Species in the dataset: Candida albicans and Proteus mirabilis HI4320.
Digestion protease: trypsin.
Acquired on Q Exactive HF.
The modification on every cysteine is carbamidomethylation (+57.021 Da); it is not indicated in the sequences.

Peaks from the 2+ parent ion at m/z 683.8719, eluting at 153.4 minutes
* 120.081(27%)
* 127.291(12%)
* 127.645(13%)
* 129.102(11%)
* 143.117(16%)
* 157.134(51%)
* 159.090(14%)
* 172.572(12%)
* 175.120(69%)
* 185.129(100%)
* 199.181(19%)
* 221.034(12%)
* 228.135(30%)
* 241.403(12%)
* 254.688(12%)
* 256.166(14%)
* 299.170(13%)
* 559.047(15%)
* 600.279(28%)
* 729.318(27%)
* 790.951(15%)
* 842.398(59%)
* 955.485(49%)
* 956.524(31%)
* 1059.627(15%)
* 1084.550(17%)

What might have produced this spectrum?
LAVQILEYFDR (99%)

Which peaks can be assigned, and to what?
175.12: y1; 600.28: y4; 729.32: y5; 842.40: y6; 955.49: y7; 185.13: b2; 157.13: a2; 228.14: internal VQ; 299.17: internal AVQ; 120.08: Imm-F

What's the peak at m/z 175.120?
m/z 175.120, ion y1, the last residue (R), charge 1+.

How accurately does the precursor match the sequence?
m/z calculated: 683.8719. Resulting error: 0.0 ppm.

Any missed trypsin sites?
None were missed.